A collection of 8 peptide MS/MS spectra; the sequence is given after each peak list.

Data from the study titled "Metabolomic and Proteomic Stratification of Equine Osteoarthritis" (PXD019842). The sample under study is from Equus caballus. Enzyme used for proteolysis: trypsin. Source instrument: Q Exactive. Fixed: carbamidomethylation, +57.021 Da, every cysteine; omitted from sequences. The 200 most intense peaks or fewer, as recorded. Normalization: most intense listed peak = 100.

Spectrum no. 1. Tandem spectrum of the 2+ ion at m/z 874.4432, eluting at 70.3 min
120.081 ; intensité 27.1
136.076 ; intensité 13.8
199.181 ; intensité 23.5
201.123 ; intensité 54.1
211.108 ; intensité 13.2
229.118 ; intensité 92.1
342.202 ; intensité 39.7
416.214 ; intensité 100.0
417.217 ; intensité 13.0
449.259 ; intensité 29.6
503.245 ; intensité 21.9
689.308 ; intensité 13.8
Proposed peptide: EVLLQTFLDDASPGDK [probable, 90%]
Chemical formula: C77H122N18O28; Error: +2.4 ppm; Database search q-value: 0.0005; Source protein: Apolipoprotein B (APOB, A0A3Q2HRX3); Position in protein: 537-552; Taxon: Equus caballus
Ions assigned: 120.08 F immonium | 201.12 a2 | 211.11 b2-H2O | 229.12 b2 | 342.20 b3 | 416.21 y4 | 417.22 y4 isotope | 503.25 y5 | 689.31 y7

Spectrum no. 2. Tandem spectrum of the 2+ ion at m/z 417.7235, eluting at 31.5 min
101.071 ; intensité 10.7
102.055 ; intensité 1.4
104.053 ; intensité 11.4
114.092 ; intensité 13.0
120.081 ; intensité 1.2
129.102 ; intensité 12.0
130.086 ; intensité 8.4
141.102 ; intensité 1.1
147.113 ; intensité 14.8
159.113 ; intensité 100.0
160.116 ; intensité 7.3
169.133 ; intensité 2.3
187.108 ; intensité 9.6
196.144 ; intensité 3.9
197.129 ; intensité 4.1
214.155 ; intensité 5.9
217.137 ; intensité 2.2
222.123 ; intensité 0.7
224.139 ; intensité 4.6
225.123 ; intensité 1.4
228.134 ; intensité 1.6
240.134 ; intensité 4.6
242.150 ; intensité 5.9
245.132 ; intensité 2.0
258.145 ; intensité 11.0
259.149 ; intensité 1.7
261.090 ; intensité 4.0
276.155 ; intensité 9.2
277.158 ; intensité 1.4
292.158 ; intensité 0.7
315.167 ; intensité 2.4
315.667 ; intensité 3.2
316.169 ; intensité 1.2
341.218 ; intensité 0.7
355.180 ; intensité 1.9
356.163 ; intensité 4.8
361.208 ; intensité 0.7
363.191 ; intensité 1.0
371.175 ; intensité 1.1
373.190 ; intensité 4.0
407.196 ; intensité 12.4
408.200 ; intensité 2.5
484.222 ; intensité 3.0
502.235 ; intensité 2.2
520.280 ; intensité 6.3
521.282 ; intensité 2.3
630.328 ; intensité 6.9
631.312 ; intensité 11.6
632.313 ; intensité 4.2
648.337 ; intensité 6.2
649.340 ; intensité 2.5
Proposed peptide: SVQLMEK [secure, 99%]
Chemical formula: C35H63N9O12S; Error: +0.9 ppm; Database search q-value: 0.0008
Ions assigned: 101.07 Q immonium | 102.06 E immonium | 104.05 M immonium | 129.10 y1-H2O | 130.09 y1-NH3 | 147.11 y1 | 159.11 a2 | 160.12 a2 isotope | 187.11 b2 | 214.16 int(QL-CO) | 217.14 int(LM-CO) | 228.13 int(VQ) | 242.15 int(QL) | 245.13 int(LM) | 258.15 y2-H2O | 259.15 y2-H2O isotope | 261.09 int(ME) | 276.16 y2 | 277.16 y2 isotope | 315.17 b3 | 315.67 y5-H2O 2+ | 316.17 y5-H2O 2+ isotope | 341.22 int(VQL) | 373.19 int(QLM) | 407.20 y3 | 408.20 y3 isotope | 502.24 int(QLME) | 520.28 y4 | 521.28 y4 isotope | 630.33 y5-H2O | 631.31 y5-NH3 | 632.31 y5-NH3 isotope | 648.34 y5 | 649.34 y5 isotope

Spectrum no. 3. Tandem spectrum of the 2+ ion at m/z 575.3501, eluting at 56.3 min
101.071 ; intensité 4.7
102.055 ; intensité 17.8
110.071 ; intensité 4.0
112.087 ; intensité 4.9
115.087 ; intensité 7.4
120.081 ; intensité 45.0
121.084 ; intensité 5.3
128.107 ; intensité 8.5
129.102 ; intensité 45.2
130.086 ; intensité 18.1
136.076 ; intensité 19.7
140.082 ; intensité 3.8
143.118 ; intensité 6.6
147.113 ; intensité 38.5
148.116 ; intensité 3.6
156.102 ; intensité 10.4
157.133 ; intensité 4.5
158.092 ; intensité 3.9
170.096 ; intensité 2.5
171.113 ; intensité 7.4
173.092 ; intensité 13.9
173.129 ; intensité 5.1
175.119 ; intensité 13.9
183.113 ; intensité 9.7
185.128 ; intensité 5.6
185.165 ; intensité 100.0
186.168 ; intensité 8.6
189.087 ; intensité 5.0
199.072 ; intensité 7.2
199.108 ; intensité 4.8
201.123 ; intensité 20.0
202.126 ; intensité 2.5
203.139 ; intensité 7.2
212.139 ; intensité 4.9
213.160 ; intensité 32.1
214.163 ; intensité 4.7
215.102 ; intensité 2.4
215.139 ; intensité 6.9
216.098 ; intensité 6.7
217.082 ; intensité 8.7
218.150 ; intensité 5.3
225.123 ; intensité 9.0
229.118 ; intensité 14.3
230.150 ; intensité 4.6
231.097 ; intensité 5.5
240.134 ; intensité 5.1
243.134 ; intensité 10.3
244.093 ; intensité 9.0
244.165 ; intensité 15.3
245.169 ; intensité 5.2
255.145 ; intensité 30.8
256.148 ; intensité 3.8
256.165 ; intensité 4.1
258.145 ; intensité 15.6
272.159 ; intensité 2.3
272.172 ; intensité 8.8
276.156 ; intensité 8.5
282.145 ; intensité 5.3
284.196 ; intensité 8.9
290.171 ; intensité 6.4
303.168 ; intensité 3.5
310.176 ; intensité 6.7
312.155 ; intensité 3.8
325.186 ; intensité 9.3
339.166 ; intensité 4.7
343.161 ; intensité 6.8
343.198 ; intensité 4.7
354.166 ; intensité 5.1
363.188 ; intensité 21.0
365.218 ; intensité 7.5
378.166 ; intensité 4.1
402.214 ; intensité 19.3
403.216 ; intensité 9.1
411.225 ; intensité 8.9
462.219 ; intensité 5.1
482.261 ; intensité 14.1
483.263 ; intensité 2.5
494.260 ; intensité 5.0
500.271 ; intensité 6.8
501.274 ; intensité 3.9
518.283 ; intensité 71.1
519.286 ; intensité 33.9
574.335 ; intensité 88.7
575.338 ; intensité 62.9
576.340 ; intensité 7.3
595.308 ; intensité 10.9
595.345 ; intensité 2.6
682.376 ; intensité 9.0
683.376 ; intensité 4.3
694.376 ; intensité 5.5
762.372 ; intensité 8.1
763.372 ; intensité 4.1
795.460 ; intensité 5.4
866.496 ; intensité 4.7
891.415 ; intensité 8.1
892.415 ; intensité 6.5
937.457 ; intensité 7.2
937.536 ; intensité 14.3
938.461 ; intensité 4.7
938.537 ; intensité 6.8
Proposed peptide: IVAALSIATYK [secure, 99%]
Chemical formula: C54H92N12O15; Error: +4.5 ppm; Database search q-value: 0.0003; Source protein: SMB domain-containing protein (F6VTD3); Position in protein: 209-219; Taxon: Equus caballus
Ions assigned: 129.10 y1-H2O | 130.09 y1-NH3 | 136.08 Y immonium | 147.11 y1 | 148.12 y1 isotope | 185.17 a2 | 186.17 a2 isotope | 213.16 b2 | 214.16 b2 isotope | 256.17 int(AAL) | 272.16 int(ALS) | 284.20 b3 | 310.18 y2 | 343.20 int(AALS) | 411.23 y3 | 482.26 y4 | 483.26 y4 isotope | 595.35 y5 | 682.38 y6 | 683.38 y6 isotope | 795.46 y7 | 866.50 y8 | 937.54 y9 | 938.54 y9 isotope

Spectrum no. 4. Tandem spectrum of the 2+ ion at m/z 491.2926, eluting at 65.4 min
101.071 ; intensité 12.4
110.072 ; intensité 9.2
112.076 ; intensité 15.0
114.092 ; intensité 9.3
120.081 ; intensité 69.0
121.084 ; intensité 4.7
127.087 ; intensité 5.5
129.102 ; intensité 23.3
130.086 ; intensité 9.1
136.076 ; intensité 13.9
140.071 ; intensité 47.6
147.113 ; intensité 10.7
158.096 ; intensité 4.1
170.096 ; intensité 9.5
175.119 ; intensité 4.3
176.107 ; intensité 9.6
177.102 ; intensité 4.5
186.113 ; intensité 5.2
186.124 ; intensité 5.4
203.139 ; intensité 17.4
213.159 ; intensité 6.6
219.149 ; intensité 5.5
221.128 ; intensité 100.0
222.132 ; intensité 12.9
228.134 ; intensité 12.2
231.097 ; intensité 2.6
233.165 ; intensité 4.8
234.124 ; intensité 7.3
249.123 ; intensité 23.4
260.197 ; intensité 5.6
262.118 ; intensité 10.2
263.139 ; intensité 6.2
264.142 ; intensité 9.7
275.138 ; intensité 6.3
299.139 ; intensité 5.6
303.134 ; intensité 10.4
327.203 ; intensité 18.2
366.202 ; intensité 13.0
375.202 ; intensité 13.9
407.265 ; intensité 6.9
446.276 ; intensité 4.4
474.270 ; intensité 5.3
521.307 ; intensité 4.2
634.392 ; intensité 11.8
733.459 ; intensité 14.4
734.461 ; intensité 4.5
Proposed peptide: TFVLNFIK [secure, 99%]
Chemical formula: C49H76N10O11; Error: +1.2 ppm; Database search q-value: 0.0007; Source protein: Vitamin K-dependent protein C (PROC, Q28380); Position in protein: 80-87; Taxon: Equus caballus
Ions assigned: 120.08 F immonium | 121.08 F immonium isotope | 129.10 y1-H2O | 130.09 y1-NH3 | 147.11 y1 | 213.16 int(VL) | 221.13 a2 | 222.13 a2 isotope | 228.13 int(LN) | 234.12 int(NF-CO) | 249.12 b2 | 260.20 y2 | 262.12 int(NF) | 327.20 int(VLN) | 375.20 int(LNF) | 407.27 y3 | 474.27 int(FVLN) | 521.31 y4 | 634.39 y5 | 733.46 y6 | 734.46 y6 isotope

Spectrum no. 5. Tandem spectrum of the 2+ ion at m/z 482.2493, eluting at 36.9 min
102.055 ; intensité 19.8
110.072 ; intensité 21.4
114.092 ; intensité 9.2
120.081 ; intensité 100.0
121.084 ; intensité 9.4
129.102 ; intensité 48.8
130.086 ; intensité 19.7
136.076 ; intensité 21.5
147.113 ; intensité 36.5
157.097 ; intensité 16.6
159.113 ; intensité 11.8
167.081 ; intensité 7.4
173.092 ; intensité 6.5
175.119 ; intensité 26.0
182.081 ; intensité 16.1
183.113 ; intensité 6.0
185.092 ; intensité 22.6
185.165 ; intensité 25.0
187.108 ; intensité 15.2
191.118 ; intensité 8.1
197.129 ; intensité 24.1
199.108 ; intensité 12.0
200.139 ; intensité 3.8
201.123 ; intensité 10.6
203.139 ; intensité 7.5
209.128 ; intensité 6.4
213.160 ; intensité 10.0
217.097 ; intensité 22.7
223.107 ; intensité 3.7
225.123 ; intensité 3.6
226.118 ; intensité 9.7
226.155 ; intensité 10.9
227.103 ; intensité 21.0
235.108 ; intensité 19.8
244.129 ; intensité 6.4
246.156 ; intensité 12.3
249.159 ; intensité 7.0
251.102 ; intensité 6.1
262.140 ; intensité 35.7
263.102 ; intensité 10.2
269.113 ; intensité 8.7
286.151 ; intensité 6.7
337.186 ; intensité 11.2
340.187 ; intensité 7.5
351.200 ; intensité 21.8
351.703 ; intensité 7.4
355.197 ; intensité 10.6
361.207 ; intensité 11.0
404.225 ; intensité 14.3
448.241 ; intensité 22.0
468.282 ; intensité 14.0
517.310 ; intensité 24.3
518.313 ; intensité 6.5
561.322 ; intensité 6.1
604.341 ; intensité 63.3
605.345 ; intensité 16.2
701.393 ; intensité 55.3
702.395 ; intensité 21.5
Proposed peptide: FDPSLTQR [secure, 99%]
Chemical formula: C42H66N12O14; Error: +2.0 ppm; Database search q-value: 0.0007; Source protein: Serpin family F member 2 (SERPINF2, A0A9L0TER8); Position in protein: 309-316; Taxon: Equus caballus
Ions assigned: 120.08 F immonium | 121.08 F immonium isotope | 175.12 y1 | 235.11 a2 | 263.10 b2 | 286.15 y2-NH3 | 351.20 y6 2+ | 351.70 y6 2+ isotope | 404.23 y3 | 517.31 y4 | 518.31 y4 isotope | 604.34 y5 | 605.35 y5 isotope | 701.39 y6 | 702.40 y6 isotope

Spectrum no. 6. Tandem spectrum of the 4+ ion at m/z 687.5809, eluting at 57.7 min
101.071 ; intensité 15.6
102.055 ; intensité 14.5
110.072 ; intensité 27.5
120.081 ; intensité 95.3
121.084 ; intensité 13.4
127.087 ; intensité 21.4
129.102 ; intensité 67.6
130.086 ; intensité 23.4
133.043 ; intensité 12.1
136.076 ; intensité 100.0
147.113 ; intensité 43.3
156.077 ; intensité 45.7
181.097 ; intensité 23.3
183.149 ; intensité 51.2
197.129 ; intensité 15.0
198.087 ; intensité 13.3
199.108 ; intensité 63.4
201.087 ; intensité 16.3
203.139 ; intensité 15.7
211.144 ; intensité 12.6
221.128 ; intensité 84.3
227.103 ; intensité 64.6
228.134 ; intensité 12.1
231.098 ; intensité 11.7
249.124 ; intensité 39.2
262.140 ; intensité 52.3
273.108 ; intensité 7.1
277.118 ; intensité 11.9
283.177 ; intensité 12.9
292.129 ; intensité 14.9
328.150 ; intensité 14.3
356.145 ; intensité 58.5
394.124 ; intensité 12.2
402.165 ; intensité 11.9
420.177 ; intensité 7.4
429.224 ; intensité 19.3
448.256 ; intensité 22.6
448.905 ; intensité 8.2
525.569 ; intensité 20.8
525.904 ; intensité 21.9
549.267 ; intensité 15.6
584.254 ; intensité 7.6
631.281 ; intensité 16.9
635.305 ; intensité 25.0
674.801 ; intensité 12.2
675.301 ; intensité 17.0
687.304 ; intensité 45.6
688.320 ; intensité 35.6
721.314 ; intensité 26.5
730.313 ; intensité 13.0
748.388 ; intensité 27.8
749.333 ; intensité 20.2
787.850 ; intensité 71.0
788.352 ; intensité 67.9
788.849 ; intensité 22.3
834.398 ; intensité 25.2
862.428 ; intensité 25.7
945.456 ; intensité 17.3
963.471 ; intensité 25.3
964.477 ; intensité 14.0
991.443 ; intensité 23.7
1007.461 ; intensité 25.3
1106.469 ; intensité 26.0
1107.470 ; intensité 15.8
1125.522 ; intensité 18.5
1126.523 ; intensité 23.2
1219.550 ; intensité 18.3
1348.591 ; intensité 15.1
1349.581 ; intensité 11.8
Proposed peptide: KLDDYLNTPLPEEIDANTRGDDDK [probable, 90%]
Chemical formula: C116H183N31O46; Error: +0.4 ppm; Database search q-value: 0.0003; Source protein: Chloride intracellular channel protein (CLIC5, A0A3Q2H2M2); Position in protein: 307-330; Taxon: Equus caballus
Ions assigned: 102.06 E immonium | 129.10 y1-H2O | 130.09 y1-NH3 | 136.08 Y immonium | 147.11 y1 | 262.14 y2 | 356.15 int(PEE) | 394.12 int(DDY) | 525.57 y14 3+ | 525.90 y14 3+ isotope | 584.25 int(PEEID) | 635.31 b5 | 674.80 y12 2+ | 675.30 y12 2+ isotope | 730.31 y13-H2O 2+ | 748.39 b6 | 787.85 y14 2+ | 788.35 y14 2+ isotope | 788.85 y14 2+ 2nd isotope | 862.43 b7 | 945.46 b8-H2O | 963.47 b8 | 964.48 b8 isotope | 991.44 y9 | 1106.47 y10 | 1107.47 y10 isotope | 1219.55 y11 | 1348.59 y12

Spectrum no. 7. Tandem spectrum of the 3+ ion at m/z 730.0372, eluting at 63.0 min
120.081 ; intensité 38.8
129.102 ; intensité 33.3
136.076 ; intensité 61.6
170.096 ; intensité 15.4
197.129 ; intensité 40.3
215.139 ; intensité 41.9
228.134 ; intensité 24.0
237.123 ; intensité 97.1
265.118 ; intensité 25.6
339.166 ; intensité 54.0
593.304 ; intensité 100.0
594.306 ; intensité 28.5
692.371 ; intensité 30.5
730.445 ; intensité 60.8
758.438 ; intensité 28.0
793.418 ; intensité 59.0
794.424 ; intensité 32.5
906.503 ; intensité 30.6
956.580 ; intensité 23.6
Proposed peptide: TYPNNFETTTLITVPTGYR [probable, 90%]
Chemical formula: C99H150N24O32; Error: +2.3 ppm; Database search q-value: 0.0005; Source protein: Complement C1r subcomponent (C1R, F6Z5L1); Position in protein: 38-56; Taxon: Equus caballus
Ions assigned: 120.08 F immonium | 136.08 Y immonium | 197.13 int(VP) | 215.14 int(TL) | 237.12 a2 | 265.12 b2 | 593.30 y5 | 594.31 y5 isotope | 692.37 y6 | 793.42 y7 | 794.42 y7 isotope | 906.50 y8

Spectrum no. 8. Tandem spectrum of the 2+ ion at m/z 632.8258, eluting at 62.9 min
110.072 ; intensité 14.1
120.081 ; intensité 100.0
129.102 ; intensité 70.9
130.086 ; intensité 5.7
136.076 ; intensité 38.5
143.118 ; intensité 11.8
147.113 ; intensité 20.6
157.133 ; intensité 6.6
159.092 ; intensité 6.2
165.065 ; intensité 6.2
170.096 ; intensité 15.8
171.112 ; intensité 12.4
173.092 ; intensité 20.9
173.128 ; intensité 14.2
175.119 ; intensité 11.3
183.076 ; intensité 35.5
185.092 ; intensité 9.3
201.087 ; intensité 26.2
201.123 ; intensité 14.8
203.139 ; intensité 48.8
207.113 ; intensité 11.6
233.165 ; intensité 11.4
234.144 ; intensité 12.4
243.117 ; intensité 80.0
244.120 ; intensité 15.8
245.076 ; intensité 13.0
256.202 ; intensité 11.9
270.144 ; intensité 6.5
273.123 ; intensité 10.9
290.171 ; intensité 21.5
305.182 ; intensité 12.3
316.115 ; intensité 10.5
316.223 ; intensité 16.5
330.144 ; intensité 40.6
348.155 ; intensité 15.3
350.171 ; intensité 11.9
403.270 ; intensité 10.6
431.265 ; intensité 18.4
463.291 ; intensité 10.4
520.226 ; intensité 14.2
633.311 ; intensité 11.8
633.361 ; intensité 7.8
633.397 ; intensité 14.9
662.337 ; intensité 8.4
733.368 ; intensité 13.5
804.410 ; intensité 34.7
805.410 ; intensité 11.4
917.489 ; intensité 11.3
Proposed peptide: SM[Oxidation]LLAAQQVCK [probable, 90%]; alternatively SLM[Oxidation]LAAQQVCK [outside chance, 10%]
These differ by one swap of neighbours.
Chemical formula: C52H93N15O17S2; Error: +4.4 ppm; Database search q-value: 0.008; Source protein: Transcription factor AP-2 gamma (TFAP2C, A0A3Q2IAY0); Position in protein: 444-454; Taxon: Equus caballus
Ions assigned, assuming the first: 129.10 y1-H2O | 130.09 y1-NH3 | 147.11 y1 | 330.14 b3-H2O | 348.16 b3 | 662.34 y5 | 733.37 y6 | 804.41 y7 | 805.41 y7 isotope | 917.49 y8